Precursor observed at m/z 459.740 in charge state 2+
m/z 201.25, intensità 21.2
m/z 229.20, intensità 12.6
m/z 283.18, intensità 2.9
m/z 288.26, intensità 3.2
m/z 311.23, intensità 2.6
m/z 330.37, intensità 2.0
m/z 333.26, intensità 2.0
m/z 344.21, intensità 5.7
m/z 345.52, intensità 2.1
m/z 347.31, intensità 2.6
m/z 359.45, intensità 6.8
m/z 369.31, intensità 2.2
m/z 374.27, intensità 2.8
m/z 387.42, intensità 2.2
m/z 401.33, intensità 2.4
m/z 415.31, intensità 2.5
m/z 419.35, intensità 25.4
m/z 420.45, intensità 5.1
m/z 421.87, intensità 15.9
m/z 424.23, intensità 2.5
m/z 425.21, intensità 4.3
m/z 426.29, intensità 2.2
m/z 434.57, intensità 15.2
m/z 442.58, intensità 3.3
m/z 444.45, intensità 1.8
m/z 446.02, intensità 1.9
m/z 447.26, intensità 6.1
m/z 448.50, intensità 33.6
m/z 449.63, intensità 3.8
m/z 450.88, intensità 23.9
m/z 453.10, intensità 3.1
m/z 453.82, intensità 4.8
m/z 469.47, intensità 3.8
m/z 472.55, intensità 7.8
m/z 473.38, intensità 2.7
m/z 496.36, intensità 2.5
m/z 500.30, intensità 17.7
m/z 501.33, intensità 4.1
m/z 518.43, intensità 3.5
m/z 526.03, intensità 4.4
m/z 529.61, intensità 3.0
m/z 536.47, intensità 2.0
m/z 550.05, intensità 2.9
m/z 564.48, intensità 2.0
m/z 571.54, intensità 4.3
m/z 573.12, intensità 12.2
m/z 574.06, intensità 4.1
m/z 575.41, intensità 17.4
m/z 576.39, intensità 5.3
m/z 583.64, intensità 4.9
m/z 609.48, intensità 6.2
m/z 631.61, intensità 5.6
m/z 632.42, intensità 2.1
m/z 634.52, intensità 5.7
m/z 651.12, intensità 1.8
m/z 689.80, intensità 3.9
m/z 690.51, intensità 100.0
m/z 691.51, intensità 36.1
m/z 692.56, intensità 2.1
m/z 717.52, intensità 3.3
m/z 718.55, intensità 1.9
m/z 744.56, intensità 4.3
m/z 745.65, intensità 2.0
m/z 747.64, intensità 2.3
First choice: DIDGVMIR (prob. 0.99)
Modified residues: none
Elemental formula: C38H67N11O13S
Matched intensity: 56%
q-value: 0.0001
Observed mass: 917.465 Da
Residues whose order the peaks leave open: D1-I2
Explained peaks:
y2 +IR: 288.26
y3 +M: 419.35
y4 +V: 518.43
y5 +G: 575.41
y6 +D: 690.51
b2 +DI: 229.20
b3 +D: 344.21
b5 +GV: 500.30
b7 +MI: 744.56
a2: 201.25
prec-18^2: 450.88
y3 iso1: 420.45
y5 iso1: 576.39
y6 iso1: 691.51
b7 iso1: 745.65

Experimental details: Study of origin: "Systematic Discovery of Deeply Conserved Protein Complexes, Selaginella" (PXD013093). Taxonomy: Selaginella moellendorffii. Sample details: run type: fraction series; material: green tissue; extract: native protein extract, size exclusion chromatography; fraction: SEC fraction 26. Protease: trypsin. Measurements were performed with Orbitrap Fusion Lumos as the instrument. Fragment masses are of low resolution, good to about 0.5 m/z.